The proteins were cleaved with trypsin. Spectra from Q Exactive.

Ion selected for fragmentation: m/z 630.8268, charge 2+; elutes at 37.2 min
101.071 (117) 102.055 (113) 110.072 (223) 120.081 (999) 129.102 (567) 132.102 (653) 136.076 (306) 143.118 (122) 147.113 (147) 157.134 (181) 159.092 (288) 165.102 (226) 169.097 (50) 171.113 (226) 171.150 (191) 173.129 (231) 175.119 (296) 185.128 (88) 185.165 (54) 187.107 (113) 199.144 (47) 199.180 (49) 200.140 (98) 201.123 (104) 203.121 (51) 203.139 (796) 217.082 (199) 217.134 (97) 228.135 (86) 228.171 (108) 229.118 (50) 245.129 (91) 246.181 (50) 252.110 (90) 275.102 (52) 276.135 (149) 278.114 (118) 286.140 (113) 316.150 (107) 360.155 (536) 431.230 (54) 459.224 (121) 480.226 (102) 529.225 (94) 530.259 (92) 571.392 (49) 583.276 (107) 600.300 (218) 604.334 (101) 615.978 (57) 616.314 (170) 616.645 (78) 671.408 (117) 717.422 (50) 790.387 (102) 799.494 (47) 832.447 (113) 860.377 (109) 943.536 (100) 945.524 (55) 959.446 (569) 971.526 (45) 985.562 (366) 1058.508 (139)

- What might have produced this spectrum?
  1. VKENEPFDVAL - 0.99

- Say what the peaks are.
  102.055: E immonium, 120.081: F immonium, 132.102: y(1), 185.128: y(2)-H2O, 203.139: y(2), 228.171: b(2), 286.140: int(DVA), 360.155: int(PFD), 459.224: int(PFDV), 480.226: b(8)²⁺, 530.259: int(PFDVA), 583.276: b(5)-NH3, 600.300: b(5), 959.446: b(8), 1058.508: b(9)